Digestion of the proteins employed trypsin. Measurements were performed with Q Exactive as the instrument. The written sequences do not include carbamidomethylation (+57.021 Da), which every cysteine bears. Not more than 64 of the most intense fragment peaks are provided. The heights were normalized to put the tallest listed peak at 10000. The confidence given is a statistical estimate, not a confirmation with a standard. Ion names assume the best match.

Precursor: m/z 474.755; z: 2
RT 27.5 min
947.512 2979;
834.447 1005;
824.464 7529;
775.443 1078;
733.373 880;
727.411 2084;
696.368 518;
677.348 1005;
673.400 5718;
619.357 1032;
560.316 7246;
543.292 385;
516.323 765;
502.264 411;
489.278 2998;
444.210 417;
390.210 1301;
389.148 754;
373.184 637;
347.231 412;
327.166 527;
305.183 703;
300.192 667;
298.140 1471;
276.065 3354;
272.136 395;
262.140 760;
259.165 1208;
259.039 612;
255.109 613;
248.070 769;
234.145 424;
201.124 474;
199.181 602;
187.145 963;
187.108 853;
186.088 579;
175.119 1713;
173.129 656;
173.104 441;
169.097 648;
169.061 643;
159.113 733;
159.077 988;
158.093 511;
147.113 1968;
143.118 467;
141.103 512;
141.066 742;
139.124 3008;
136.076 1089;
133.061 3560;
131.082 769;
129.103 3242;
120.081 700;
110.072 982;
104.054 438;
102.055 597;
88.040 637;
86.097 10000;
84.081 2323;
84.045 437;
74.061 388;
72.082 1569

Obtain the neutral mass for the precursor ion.
First m/z − 1.00728, then × 2: 947.495 Da.

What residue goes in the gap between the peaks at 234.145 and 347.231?
The distance between the peaks is 113.086, which fits the residue mass of leucine or isoleucine (L/I), 113.084.

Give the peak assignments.
147.113 -> y1 +K, 234.145 -> y2 +S, 347.231 -> y3 +I, 677.348 -> y6 +SNE, 159.077 -> b2 +SA, 129.103 -> y1-H2O, 141.066 -> b2-H2O, 131.082 -> a2, 84.045 -> Imm-E-H2O, 84.081 -> Imm-K-NH3, 86.097 -> Imm-L/I, 102.055 -> Imm-E

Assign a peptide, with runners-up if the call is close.
SALSNEISK
Match confidence: confident, 99%
Likely co-fragmented peptide: DCLAVTNR (2+), giving 175.119 -> y1, 276.065 -> b2, 389.148 -> b3, 390.210 -> y3, 489.278 -> y4, 560.316 -> y5, 673.400 -> y6